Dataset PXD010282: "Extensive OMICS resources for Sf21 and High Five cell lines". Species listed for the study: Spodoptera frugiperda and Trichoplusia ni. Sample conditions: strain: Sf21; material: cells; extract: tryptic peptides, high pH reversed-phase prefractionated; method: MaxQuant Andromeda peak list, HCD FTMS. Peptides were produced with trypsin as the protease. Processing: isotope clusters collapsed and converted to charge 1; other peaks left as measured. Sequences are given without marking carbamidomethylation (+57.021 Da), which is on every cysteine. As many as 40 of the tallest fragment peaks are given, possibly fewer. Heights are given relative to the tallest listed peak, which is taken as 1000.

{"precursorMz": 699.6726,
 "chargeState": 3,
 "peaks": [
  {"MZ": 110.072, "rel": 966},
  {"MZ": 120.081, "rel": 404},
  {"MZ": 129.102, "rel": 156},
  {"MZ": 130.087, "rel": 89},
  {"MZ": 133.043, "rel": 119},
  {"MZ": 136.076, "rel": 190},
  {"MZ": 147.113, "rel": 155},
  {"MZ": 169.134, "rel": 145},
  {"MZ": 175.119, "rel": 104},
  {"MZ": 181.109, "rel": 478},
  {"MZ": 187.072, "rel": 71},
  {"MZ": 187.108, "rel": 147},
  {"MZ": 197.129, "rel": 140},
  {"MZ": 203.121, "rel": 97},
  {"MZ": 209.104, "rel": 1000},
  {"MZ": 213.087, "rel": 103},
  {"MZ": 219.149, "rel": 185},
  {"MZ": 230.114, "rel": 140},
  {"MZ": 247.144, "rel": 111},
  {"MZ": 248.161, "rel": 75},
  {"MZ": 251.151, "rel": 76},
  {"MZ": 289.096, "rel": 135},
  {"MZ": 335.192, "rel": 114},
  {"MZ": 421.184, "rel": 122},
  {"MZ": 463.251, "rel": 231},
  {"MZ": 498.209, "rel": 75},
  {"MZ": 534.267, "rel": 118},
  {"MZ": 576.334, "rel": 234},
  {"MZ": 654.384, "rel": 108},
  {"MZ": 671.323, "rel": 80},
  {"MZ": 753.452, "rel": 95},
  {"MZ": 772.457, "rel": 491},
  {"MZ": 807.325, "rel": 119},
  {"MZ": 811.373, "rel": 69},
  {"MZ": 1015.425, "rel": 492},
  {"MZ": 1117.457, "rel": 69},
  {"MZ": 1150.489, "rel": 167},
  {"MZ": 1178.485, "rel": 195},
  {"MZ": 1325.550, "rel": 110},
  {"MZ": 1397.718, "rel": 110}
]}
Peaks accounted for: b2 209.104, immonium H 110.072, b9 1015.425, y8 772.457, a2 181.109, immonium F 120.081, y6 576.334, y5 463.251, b10 1178.485, immonium Y 136.076, a10 1150.489, y1-H2O 129.102, y1 147.113, internal PV-CO 169.134, internal PV 197.129, b4 421.184, b5 534.267, y3 335.192, b11 1325.550, internal PD 213.087, y1-NH3 130.087, b6 671.323, internal IH 251.151, y2 248.161
Best candidate: HAPDIHNDDYFPVLGASTK - 0.99
Chemical formula: C94H137N25O30
Calculated mass: 2095.9963 Da
Precursor error: -0.2 ppm
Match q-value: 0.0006
From protein: Protein CDV3 homolog (LOC118279945, A0A2H1W611)
Residues: 159-177
Species: Spodoptera frugiperda
Neutral mass: 2095.996 Da